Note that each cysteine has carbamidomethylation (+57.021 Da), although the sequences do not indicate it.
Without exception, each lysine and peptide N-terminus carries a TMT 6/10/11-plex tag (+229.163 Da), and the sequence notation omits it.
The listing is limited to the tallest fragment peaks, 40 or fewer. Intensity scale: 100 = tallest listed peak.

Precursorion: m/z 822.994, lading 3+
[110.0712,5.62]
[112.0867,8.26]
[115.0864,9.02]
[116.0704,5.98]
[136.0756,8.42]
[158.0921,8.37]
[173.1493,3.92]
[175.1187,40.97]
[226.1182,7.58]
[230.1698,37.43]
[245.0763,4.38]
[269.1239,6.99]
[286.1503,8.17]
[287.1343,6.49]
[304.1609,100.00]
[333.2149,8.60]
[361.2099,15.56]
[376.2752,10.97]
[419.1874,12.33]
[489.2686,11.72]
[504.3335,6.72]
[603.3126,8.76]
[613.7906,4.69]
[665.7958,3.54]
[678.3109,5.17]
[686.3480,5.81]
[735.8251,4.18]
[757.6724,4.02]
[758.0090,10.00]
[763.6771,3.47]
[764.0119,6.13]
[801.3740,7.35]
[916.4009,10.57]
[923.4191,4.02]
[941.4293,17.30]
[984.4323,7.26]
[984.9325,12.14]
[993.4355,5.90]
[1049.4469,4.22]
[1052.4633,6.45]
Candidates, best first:
  MQNT[Phospho]DDEERPQLS[Phospho]DDER [99%]
Mods: phosphorylation on T4 and phosphorylation on S13; Formula: C88[13C]4H150N27[15N]O45P2S; Calculated mass: 2465.9610 Da; Explained intensity: 74%; Bonds covered: 6 of 16; Protein match: RNA polymerase-associated protein LEO1 (LEO1, Q8WVC0); Precursor neutral mass: 2465.960 Da; Residues the ladder does not order: T4-D14
Peak annotations: 112.0867 -> immonium R-NH3; 158.0921 -> y1-NH3; 175.1187 -> y1; 226.1182 -> int PQ; 230.1698 -> tag ion; 245.0763 -> int DE; 286.1503 -> y2-H2O; 287.1343 -> y2-NH3; 304.1609 -> y2; 333.2149 -> a1; 361.2099 -> b1; 419.1874 -> y3; 489.2686 -> b2; 603.3126 -> b3; 613.7906 -> y10-H3PO4++; 665.7958 -> b9-H3PO4++; 678.3109 -> y11-H3PO4++; 686.3480 -> b4-H3PO4; 735.8251 -> y12-H3PO4++; 801.3740 -> b5-H3PO4; 916.4009 -> b6-H3PO4; 941.4293 -> y8-H3PO4

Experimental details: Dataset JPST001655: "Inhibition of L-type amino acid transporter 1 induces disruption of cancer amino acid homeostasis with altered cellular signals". Sample from Homo sapiens. Sample conditions: material: biliary tract cancer cells; strain: KKU-100; time: 15 min; extract: Fe(III)-IMAC phosphopeptide enrichment. Proteins were subjected to digestion with trypsin. Instrument: Q Exactive.